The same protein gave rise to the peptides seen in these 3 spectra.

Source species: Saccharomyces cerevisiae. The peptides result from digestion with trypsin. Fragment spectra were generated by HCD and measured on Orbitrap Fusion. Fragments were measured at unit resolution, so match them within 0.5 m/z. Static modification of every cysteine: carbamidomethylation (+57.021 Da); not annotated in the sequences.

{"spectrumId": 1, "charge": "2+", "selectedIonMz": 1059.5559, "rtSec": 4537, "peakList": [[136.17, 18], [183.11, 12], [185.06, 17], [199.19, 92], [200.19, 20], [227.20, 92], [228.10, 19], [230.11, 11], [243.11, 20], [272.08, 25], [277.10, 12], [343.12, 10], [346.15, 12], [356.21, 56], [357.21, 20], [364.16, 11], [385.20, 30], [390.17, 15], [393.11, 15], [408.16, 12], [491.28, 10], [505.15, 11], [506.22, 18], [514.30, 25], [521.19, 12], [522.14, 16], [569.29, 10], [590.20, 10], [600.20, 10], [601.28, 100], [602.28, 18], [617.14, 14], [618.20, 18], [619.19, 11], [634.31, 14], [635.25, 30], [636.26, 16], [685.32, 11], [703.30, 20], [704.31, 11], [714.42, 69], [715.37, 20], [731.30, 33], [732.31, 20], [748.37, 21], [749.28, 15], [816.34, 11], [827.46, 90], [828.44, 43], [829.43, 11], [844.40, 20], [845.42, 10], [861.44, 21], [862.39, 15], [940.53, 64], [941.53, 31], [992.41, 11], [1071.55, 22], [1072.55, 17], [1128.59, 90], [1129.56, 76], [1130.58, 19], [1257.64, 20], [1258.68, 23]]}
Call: LLEYDNIEGMILLSELSR[+10.0083]
Probability correct: 0.99
Marked peaks:
136.17 imm Y
185.06 y1
199.19 a2
227.20 b2
272.08 y2
356.21 b3
357.21 b3 13C
385.20 y3
491.28 a4
514.30 y4
601.28 y5
602.28 y5 13C
634.31 b5
714.42 y6
715.37 y6 13C
731.30 b6-NH3
732.31 b6-NH3 13C
748.37 b6
827.46 y7
828.44 y7 13C
844.40 b7-NH3
845.42 b7-NH3 13C
861.44 b7
940.53 y8
941.53 y8 13C
1071.55 y9
1072.55 y9 13C
1128.59 y10
1129.56 y10 13C
1257.64 y11

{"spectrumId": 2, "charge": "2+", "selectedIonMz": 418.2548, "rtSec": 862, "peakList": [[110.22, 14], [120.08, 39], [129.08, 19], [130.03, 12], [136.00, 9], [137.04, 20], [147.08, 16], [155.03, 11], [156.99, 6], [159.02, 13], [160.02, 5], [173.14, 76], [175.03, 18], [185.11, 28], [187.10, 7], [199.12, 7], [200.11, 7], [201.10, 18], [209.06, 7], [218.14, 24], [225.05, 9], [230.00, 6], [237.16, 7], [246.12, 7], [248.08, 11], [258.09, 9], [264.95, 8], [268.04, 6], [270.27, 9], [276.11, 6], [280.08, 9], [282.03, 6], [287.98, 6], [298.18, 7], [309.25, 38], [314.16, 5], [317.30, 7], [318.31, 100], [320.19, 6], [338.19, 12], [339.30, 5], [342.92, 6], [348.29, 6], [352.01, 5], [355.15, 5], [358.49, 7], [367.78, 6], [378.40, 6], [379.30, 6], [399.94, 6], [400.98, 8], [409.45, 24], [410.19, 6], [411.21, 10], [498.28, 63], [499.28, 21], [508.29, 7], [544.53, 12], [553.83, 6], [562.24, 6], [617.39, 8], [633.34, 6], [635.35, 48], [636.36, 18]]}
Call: TVHSILR[+10.0083]
Probability correct: 0.99
Marked peaks:
173.14 a2
185.11 y1
201.10 b2
280.08 y2-H2O
298.18 y2
318.31 y5^2
320.19 b3-H2O
338.19 b3
409.45 prec-H2O^2
411.21 y3
498.28 y4
499.28 y4 13C
617.39 y5-H2O
633.34 b6-H2O
635.35 y5
636.36 y5 13C

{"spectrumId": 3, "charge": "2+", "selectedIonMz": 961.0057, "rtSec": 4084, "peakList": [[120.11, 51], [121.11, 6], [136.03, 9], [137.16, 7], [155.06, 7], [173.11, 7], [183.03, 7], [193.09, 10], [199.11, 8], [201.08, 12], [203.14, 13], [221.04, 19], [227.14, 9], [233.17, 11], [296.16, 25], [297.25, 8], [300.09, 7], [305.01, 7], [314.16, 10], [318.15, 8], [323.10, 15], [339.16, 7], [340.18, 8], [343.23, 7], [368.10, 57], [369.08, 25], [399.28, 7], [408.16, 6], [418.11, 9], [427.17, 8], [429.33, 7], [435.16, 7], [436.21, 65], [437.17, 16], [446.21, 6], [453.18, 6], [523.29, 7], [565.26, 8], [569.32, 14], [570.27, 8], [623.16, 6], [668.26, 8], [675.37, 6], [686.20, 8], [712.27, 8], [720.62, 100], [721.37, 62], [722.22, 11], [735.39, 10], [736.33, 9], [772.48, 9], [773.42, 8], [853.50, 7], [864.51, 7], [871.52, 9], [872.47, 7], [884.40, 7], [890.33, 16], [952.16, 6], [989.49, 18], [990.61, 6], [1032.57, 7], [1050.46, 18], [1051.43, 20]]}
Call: LSIIDETVWEGIEPPSK[+8.0142]
Probability correct: 0.99
Marked peaks:
155.06 y1
173.11 a2
183.03 b2-H2O
201.08 b2
296.16 b3-H2O
314.16 b3
339.16 y3
399.28 a4
427.17 b4
436.21 y4
437.17 y4 13C
565.26 y5
735.39 y7
772.48 b7
853.50 b8-H2O
864.51 y8
871.52 b8
1032.57 y9-H2O
1050.46 y9

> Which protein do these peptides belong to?
Eukaryotic translation initiation factor 2 subunit alpha (SUI2, P20459).

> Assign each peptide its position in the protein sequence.
LLEYDNIEGMILLSELSR (36-53), TVHSILR (107-113), LSIIDETVWEGIEPPSK (147-163).

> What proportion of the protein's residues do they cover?
14% (42 of 304 residues).